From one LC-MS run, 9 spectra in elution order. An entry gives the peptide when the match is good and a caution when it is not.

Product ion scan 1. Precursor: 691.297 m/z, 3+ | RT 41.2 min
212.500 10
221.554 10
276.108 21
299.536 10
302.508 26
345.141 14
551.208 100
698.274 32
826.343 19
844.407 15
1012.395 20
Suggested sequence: SEQLKEESEGEQFPGC[+119.0041]R - 0.35
Peak assignments: 551.208 y(4), 276.108 y(4)^2, 698.274 y(5), 826.343 y(6), 1012.395 y(8), 345.141 b(3), 844.407 b(7)

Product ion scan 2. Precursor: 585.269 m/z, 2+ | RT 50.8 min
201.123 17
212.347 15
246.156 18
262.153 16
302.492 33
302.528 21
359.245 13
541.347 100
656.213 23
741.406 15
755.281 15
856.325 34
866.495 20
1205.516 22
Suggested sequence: LSLTVC[+119.0041]GDSR - 0.85
From protein: Glypican-2 (GPC2, Q8N158) | Stretches of unproven order: L1-S2, C6-D8, S9-R10
Peak assignments: 262.153 y(2), 656.213 y(5), 755.281 y(6), 856.325 y(7), 201.123 b(2)

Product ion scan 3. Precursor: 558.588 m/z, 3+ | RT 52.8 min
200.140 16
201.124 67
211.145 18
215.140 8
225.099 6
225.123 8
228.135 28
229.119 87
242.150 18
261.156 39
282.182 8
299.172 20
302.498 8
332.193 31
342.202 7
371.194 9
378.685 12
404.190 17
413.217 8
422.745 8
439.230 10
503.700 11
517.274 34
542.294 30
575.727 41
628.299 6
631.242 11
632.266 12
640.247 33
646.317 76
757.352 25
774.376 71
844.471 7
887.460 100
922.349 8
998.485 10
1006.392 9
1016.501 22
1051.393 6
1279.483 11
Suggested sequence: APLIPMEHC[+305.0682]TTR - 0.35
Peak assignments: 922.349 y(5), 1051.393 y(6), 1279.483 y(8), 640.247 y(8)^2, 282.182 b(3), 631.242 y(8)-H2O^2

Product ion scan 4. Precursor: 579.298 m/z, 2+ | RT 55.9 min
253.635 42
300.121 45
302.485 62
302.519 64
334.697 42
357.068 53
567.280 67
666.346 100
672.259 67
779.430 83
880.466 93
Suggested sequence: GGYTLVSGYP[+15.9949]K - 0.35
Peak assignments: 567.280 y(5), 666.346 y(6), 779.430 y(7), 880.466 y(8)

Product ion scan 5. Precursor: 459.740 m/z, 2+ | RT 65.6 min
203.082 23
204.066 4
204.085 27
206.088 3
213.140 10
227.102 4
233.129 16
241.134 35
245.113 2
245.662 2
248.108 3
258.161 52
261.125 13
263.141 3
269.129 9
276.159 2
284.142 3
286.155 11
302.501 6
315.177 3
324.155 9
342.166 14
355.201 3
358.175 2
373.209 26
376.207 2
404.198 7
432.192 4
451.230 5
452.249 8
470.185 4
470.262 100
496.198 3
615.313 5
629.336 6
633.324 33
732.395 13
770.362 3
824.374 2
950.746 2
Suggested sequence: WVYPPEK - 0.99
From protein: Hemopexin (HPX, P02790) | Stretches of unproven order: E6-K7
Peak assignments: 276.159 y(2), 373.209 y(3), 470.262 y(4), 633.324 y(5), 732.395 y(6), 286.155 b(2), 355.201 y(3)-H2O, 452.249 y(4)-H2O, 615.313 y(5)-H2O, 258.161 a(2), 451.230 precursor-NH3^2, 227.102 internal-PE, 233.129 internal-YP-CO, 261.125 internal-YP, 263.141 internal-VY, 324.155 internal-PPE, 358.175 internal-YPP

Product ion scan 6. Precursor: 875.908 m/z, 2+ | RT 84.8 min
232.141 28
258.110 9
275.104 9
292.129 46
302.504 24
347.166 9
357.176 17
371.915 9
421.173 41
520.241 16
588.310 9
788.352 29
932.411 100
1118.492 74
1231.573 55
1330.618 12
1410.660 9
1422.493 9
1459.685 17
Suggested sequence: YQEVLWGSPAASDDGR - 0.99
From protein: Inter-alpha-trypsin inhibitor heavy chain H4 (ITIH4, Q14624) | Stretches of unproven order: Y1-Q2, G7-S8, P9-D13, G15-R16
Peak assignments: 232.141 y(2), 347.166 y(3), 788.352 y(8), 932.411 y(10), 1118.492 y(11), 1231.573 y(12), 1459.685 y(14), 292.129 b(2), 421.173 b(3), 520.241 b(4), 275.104 b(2)-NH3, 258.110 internal-QE, 357.176 internal-QEV

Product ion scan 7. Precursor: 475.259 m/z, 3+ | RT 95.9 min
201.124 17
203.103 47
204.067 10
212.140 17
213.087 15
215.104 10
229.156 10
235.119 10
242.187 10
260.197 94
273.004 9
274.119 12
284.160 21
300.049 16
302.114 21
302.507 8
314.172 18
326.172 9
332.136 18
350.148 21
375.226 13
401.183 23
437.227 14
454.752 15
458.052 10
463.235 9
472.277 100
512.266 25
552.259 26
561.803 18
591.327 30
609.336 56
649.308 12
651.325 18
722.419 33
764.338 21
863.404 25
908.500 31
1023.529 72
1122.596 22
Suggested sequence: TTVVDWIHPDLK - 0.99
From protein: Complement factor I (CFI, P05156) | Stretches of unproven order: L11-K12
Peak assignments: 260.197 y(2), 375.226 y(3), 472.277 y(4), 609.336 y(5), 722.419 y(6), 908.500 y(7), 454.752 y(7)^2, 1023.529 y(8), 512.266 y(8)^2, 1122.596 y(9), 561.803 y(9)^2, 203.103 b(2), 242.187 y(2)-H2O, 591.327 y(5)-H2O, 284.160 b(3)-H2O, 201.124 internal-TV, 213.087 internal-PD, 215.104 internal-VD, 235.119 internal-HP, 274.119 internal-DW-CO, 302.114 internal-DW, 314.172 internal-VVD, 326.172 internal-PDL, 350.148 internal-HPD, 401.183 internal-VDW, 437.227 internal-WIH, 552.259 internal-DWIH

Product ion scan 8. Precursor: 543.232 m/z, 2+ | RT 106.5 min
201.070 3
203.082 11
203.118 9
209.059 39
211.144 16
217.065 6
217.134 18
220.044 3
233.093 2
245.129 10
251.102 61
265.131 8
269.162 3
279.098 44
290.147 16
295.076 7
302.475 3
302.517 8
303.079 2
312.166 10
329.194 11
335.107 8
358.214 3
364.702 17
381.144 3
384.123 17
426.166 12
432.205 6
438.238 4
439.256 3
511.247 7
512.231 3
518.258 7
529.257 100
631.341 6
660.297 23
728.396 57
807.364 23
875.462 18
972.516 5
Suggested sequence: DYFMPCPGR - 0.99
From protein: Hemopexin (HPX, P02790) | Stretches of unproven order: D1-Y2, P7-R9
Peak assignments: 329.194 y(3), 432.205 y(4), 529.257 y(5), 265.131 y(5)^2, 660.297 y(6), 807.364 y(7), 279.098 b(2), 426.166 b(3), 312.166 y(3)-NH3, 512.231 y(5)-NH3, 251.102 a(2), 201.070 internal-PC

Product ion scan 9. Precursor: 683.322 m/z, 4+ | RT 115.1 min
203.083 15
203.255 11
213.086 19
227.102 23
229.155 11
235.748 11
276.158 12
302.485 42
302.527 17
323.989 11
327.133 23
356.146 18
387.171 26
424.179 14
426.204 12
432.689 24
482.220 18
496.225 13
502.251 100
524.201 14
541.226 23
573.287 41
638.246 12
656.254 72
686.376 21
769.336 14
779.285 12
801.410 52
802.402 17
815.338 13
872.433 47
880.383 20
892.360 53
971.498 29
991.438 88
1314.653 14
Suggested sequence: KGEQC[+119.0041]NIVPDNVDDIVADLAPEEK - 0.35
Peak assignments: 276.158 y(2), 502.251 y(4), 573.287 y(5), 686.376 y(6), 801.410 y(7), 872.433 y(8), 971.498 y(9), 1314.653 y(12), 779.285 b(6), 892.360 b(7), 991.438 b(8), 496.225 b(8)^2, 880.383 b(15)^2, 426.204 b(4)-NH3, 815.338 b(14)-NH3^2, 213.086 internal-PD, 227.102 internal-PE, 327.133 internal-PDN, 356.146 internal-PEE, 541.226 internal-PDNVD, 656.254 internal-PDNVDD

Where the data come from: The sample was taken from Homo sapiens. The sample: method: label-free LC-MS/MS, Q Exactive HF-X. Cleavage enzyme: trypsin. The fragmentation method was HCD.